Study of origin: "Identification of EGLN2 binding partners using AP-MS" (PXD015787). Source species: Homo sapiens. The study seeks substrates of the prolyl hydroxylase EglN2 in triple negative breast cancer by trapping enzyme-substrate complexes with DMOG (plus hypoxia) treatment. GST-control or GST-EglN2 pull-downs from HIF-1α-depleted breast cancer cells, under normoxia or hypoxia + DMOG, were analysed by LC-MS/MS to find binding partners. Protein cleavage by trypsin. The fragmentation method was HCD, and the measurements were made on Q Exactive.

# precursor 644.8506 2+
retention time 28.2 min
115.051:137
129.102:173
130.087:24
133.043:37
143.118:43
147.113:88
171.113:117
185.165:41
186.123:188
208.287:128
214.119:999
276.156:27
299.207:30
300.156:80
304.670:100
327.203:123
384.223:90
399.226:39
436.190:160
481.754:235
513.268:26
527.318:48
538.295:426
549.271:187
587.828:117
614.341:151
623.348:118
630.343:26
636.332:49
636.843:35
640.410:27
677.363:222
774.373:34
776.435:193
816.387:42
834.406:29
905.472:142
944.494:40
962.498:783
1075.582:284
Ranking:
- [Carbamyl]-AVLGEVKLC[Carbamidomethyl]EK	90%
Modified residues: carbamylation on the N-terminus and carbamidomethylation on C9
Theoretical neutral mass: 1287.6857 Da
Mass error: +0.8 ppm
Explained intensity: 87%
Organism: Homo sapiens
Annotated peaks: 214.119 [b2], 962.498 [y8], 538.295 [y9++], 1075.582 [y9], 481.754 [y8++], 677.363 [y5], 776.435 [y6], 186.123 [a2], 549.271 [y4], 129.102 [y1-H2O], 436.190 [y3], 905.472 [y7], 115.051 [b1], 327.203 [b3], 587.828 [y10++], 171.113 [internal-LG], 384.223 [b4], 147.113 [y1], 300.156 [internal-LGE], 636.332 [precursor-NH3++], 143.118 [internal-LG-CO], 944.494 [y8-H2O], 399.226 [internal-VLGE], 133.043 [imm. C(cam)], 299.207 [a3], 276.156 [y2], 513.268 [b5], 130.087 [y1-NH3]